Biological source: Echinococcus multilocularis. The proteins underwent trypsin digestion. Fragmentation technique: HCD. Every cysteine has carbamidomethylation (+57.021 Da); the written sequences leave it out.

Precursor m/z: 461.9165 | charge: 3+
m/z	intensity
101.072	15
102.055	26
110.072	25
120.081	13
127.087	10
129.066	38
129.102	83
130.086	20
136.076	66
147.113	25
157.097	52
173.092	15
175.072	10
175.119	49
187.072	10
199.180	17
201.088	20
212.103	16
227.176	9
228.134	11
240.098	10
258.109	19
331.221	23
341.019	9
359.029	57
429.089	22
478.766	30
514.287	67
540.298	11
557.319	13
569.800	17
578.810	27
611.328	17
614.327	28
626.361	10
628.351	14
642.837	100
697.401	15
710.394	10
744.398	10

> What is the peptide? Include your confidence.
{"VGAEAGTAVAPERR": 0.99}

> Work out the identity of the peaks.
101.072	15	internal GA-CO
102.055	26	immonium E
110.072	25	none
120.081	13	none
127.087	10	none
129.066	38	internal GA
129.102	83	a2
130.086	20	none
136.076	66	none
147.113	25	none
157.097	52	b2
173.092	15	internal TA
175.072	10	none
175.119	49	y1
187.072	10	none
199.180	17	none
201.088	20	internal AE
212.103	16	none
227.176	9	none
228.134	11	b3
240.098	10	internal GAE-H2O
258.109	19	internal GAE
331.221	23	y2
341.019	9	none
359.029	57	none
429.089	22	none
478.766	30	y9++
514.287	67	y10++
540.298	11	none
557.319	13	y4
569.800	17	y11-H2O++
578.810	27	y11++
611.328	17	y5-NH3
614.327	28	y12++
626.361	10	none
628.351	14	y5
642.837	100	y13++
697.401	15	none
710.394	10	y6-NH3
744.398	10	none

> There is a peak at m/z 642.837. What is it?
That's y13++ at m/z 642.837, in other words the last 13 residues (GAEAGTAVAPERR), charge 2+.